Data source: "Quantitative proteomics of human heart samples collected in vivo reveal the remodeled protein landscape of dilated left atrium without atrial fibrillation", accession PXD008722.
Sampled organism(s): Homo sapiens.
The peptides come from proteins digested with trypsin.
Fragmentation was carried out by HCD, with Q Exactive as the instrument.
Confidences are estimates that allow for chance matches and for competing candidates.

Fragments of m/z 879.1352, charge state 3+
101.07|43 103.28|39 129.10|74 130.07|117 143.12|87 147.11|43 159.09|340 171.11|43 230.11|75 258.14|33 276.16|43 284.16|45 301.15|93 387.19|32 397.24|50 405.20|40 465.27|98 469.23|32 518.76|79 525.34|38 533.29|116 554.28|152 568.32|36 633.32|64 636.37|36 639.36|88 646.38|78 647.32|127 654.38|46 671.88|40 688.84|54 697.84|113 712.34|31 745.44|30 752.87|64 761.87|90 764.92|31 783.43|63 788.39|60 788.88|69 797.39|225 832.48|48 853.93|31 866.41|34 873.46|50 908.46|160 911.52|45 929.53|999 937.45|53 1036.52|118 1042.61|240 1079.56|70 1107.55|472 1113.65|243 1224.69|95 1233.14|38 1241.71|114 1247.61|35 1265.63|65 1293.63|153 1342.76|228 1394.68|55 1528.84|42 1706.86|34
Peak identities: 101.07 imm Q, 129.10 y1-H2O, 143.12 a2, 147.11 y1, 159.09 imm W, 171.11 b2, 230.11 internal TQ, 258.14 y2-H2O, 276.16 y2, 284.16 internal PSV, 301.15 internal TQA, 387.19 y3-H2O, 397.24 internal LPSV, 405.20 y3, 465.27 y8²⁺, 518.76 b11²⁺, 525.34 internal PSVIK, 533.29 y4, 554.28 b12²⁺, 568.32 b6, 639.36 b7, 646.38 y5, 647.32 b13²⁺, 654.38 internal PSVIKE, 671.88 y12²⁺, 688.84 b14-H2O²⁺, 697.84 b14²⁺, 745.44 y6, 752.87 b15-H2O²⁺, 761.87 b15²⁺, 764.92 y13²⁺, 788.39 b16-H2O²⁺, 788.88 b16-NH3²⁺, 797.39 b16²⁺, 832.48 y7, 853.93 b17²⁺, 873.46 parent-NH3³⁺, 908.46 b10, 911.52 y8-H2O, 929.53 y8, 1036.52 b11, 1042.61 y9, 1079.56 a12, 1107.55 b12, 1113.65 y10, 1224.69 y11-NH3, 1233.14 y23²⁺, 1241.71 y11, 1265.63 a13, 1293.63 b13, 1342.76 y12, 1394.68 b14, 1528.84 y13, 1706.86 b17
Best hit: AVGPSRAPGDQAWTQALPSVIKEEK (prob. 99%)
Molecular formula: C116H187N33O37
Intensity explained: 92%
Cleavages seen: 18 of 24
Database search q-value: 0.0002
Source protein: D-glutamate cyclase, mitochondrial (DGLUCY, Q7Z3D6)
Position in protein: 546-570
Organism: Homo sapiens
Observed mass: 2634.384 Da